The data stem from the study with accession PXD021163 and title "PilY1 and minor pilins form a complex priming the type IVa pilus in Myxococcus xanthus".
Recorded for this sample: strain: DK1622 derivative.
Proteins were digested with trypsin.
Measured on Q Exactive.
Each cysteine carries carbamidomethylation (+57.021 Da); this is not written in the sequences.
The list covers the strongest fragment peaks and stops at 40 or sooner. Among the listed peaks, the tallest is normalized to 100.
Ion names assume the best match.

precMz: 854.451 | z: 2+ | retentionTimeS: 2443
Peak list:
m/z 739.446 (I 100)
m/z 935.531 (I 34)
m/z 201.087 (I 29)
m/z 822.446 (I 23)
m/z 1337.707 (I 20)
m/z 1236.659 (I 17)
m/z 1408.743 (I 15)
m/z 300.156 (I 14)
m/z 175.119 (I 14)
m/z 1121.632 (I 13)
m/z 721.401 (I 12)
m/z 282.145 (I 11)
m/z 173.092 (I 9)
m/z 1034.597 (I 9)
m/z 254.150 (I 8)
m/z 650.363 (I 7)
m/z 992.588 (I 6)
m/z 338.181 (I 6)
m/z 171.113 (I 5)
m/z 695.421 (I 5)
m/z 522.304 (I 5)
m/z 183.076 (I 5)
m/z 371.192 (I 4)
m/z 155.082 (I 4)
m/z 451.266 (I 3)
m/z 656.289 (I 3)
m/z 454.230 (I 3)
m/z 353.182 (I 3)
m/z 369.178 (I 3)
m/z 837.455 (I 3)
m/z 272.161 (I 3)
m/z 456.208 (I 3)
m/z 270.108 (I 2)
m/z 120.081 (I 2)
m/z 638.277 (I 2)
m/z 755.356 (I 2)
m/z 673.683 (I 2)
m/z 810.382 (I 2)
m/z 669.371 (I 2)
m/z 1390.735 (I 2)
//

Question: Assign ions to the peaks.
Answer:
y1 +R	175.119
y2 +Y	338.181
y3 +L	451.266
y4 +A	522.304
y5 +Q	650.363
y6 +A	721.401
y7 +T	822.446
y8 +L	935.531
y9 +V	1034.597
y10 +S	1121.632
y11 +D	1236.659
y12 +T	1337.707
y13 +A	1408.743
b2 +EA	201.087
b3 +V	300.156
b4 +A	371.192
y13-H2O	1390.735
b2-H2O	183.076
b3-H2O	282.145
b4-H2O	353.182
b5-H2O	454.230
b7-H2O	656.289
b8-H2O	755.356
a2	173.092
a3	272.161
AV internal	171.113

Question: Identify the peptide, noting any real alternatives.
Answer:
  EAVATDSVLTAQALYR, probability 99%